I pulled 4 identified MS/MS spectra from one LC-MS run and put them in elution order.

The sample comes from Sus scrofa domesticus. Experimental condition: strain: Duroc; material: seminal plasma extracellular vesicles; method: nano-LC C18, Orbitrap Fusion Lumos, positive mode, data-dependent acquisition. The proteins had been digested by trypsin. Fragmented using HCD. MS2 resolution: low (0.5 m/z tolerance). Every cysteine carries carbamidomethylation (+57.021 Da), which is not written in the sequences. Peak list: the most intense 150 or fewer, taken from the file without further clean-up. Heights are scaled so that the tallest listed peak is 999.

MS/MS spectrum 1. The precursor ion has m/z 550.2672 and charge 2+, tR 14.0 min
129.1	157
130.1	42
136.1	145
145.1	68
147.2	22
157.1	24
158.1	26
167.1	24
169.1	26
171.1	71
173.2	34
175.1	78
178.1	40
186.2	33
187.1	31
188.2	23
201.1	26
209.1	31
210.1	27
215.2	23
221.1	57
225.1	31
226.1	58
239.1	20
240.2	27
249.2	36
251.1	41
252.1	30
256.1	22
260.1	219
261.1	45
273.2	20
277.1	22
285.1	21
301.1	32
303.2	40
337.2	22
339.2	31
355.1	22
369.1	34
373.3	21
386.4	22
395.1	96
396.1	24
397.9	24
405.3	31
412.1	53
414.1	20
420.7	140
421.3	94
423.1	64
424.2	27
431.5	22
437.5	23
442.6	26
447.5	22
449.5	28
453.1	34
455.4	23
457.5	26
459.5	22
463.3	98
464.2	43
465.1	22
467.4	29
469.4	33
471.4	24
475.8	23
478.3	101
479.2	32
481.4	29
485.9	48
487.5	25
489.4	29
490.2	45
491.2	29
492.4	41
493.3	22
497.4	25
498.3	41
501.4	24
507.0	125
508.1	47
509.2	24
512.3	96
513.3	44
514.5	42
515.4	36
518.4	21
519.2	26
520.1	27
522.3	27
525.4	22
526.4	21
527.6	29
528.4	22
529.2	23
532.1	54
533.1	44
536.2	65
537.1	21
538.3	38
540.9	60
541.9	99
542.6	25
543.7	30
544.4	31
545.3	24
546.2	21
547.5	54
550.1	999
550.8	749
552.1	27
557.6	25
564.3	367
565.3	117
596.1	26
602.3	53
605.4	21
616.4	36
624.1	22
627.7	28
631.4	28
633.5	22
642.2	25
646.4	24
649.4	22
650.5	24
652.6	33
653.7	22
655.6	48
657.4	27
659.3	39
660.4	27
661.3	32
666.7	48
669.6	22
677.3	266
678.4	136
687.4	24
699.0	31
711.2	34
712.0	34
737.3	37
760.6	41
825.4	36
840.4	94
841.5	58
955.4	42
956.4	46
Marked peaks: 136.1 immonium Y, 145.1 b2, 157.1 y1-18, 158.1 y1-17, 175.1 y1, 260.1 b3, 303.2 y2, 339.2 y5^2, 420.7 y6^2, 423.1 b4, 463.3 y3, 478.3 y7^2, 507.0 y8^2, 536.2 b5, 537.1 b5 13C, 564.3 y4, 565.3 y4 13C, 659.3 y5-18, 677.3 y5, 678.4 y5 13C, 840.4 y6, 841.5 y6 13C, 955.4 y7
Top candidate: SGDYLTCKR (firm)
Formula: C45H74N14O16S
Precursor mass error: +6.4 ppm
Residues the ladder does not order: none

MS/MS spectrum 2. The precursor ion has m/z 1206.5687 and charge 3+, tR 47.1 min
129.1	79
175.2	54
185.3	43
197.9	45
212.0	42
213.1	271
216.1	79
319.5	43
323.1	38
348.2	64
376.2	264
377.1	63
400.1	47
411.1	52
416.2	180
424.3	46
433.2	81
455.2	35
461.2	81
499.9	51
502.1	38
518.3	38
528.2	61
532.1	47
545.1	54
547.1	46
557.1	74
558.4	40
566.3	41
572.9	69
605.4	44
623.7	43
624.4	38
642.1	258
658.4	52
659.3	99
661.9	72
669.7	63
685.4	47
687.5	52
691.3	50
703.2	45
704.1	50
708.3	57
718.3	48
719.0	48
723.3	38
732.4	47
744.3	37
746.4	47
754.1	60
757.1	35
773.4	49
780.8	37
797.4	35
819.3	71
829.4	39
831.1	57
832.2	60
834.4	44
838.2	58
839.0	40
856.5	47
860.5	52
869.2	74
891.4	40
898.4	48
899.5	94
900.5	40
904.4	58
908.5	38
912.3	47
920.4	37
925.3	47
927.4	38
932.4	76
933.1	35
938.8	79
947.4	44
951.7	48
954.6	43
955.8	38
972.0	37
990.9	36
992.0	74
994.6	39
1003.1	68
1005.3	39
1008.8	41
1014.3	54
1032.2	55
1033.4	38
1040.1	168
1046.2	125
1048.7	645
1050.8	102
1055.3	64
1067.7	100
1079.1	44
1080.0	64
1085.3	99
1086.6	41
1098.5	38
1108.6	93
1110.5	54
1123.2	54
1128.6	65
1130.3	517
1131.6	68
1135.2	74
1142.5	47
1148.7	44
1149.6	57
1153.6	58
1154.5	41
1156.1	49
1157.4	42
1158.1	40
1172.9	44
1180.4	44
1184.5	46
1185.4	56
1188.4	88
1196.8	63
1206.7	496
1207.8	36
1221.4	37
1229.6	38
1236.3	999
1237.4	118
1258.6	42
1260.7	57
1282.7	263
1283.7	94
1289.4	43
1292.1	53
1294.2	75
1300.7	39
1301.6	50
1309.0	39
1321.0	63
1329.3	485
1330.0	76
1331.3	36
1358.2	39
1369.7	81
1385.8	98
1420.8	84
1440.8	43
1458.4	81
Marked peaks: 175.2 y1, 216.1 b2, 416.2 y4, 642.1 y13^2 or y20-18^3, 658.4 y6, 1048.7 y22^2, 1128.6 y11, 1130.3 y23^2, 1236.3 y25^2, 1282.7 y13, 1283.7 y13 13C, 1329.3 y27^2, 1369.7 y14, 1385.8 y28^2
Top candidate: TNPDYLGSLGEPDYPGAQGNTTSPGPSAKSNQPGSR (good)
Formula: C152H233N45O58
Precursor mass error: +4.9 ppm
Residues the ladder does not order: T1-N2, P3-S8, G10-E11, P12-D13, P15-T22, P24-G25, P26-S30, N31-Q32, P33-S35

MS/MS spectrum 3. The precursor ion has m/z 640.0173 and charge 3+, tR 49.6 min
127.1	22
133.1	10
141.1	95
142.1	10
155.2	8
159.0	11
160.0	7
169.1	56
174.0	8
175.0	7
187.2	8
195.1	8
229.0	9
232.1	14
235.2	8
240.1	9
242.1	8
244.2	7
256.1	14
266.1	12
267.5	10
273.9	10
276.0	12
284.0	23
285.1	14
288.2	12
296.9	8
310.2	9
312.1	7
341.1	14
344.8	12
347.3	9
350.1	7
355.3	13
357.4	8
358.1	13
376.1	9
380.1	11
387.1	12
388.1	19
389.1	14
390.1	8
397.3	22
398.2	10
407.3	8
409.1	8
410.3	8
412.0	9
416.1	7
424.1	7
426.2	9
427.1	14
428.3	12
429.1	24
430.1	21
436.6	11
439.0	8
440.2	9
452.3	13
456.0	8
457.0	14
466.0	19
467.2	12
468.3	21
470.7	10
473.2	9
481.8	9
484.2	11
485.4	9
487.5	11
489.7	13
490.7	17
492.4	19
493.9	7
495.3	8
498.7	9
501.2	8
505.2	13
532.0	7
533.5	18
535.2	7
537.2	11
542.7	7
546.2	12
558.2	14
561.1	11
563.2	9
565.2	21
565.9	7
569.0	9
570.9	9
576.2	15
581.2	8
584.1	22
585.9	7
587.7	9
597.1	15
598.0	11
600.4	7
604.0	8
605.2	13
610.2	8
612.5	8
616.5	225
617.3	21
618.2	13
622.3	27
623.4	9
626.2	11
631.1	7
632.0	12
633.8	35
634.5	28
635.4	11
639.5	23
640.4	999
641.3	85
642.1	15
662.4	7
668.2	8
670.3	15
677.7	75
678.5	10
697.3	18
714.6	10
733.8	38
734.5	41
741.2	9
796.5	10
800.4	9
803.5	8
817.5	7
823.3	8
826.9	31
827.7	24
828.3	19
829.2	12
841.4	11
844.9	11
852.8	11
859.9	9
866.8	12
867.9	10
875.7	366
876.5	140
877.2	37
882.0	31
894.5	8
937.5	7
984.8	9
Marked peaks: 141.1 a2, 169.1 b2, 266.1 b3, 616.5 y17^3, 633.8 y12^2, 677.7 y13^2, 733.8 y14^2, 826.9 y15^2, 875.7 y16^2
Top candidate: APPWLSPGEAVVPSQRAR (firm)
Formula: C86H136N26O24
Precursor mass error: +4.2 ppm
Residues the ladder does not order: P7-R18

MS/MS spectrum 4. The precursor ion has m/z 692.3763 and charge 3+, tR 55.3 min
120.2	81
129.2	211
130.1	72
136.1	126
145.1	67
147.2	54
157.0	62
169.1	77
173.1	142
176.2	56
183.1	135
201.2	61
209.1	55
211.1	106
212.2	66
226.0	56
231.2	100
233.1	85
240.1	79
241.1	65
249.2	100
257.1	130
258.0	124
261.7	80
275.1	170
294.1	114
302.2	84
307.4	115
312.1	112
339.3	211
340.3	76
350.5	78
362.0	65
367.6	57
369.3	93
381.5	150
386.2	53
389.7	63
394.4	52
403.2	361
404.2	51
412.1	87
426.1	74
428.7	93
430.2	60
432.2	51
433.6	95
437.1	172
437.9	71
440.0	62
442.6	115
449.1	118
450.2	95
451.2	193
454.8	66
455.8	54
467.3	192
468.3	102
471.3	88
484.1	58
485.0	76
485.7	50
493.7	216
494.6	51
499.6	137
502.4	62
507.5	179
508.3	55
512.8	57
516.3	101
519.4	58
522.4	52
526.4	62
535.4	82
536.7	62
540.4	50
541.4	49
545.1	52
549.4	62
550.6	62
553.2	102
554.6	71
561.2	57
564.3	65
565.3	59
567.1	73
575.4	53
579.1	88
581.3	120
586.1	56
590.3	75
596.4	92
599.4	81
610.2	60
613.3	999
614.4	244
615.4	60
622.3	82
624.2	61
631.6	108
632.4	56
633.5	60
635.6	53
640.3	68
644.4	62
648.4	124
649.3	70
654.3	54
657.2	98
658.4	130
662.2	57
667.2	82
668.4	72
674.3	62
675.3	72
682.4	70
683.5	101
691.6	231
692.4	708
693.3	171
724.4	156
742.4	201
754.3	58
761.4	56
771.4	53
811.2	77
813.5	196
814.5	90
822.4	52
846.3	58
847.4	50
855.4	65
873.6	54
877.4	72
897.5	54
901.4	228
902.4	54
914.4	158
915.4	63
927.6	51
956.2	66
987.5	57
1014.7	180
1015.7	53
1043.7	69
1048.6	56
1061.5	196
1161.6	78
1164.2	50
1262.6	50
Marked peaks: 257.1 y2-18, 275.1 y2, 294.1 b3-18, 307.4 y5^2, 312.1 b3, 386.2 y3-17, 403.2 y3, 404.2 y3 13C, 451.2 b8^2, 516.3 y4, 553.2 b5, 581.3 b10^2, 596.4 y5-17, 613.3 y5, 614.4 y5 13C, 622.3 b6-18, 640.3 b6, 658.4 b12-18^2, 667.2 b12^2, 724.4 y6-18, 742.4 y6, 813.5 y7, 814.5 y7 13C, 901.4 b8 or b16^2, 914.4 y8, 915.4 y8 13C, 1014.7 b9, 1015.7 b9 13C, 1061.5 y9, 1161.6 b10, 1262.6 b11
Top candidate: SSHKISNFLFTAEPIKQQ (good)
Formula: C94H147N25O28
Precursor mass error: +10.8 ppm
Species: Sus scrofa
Residues the ladder does not order: S1-H3, K4-I5, N7-F8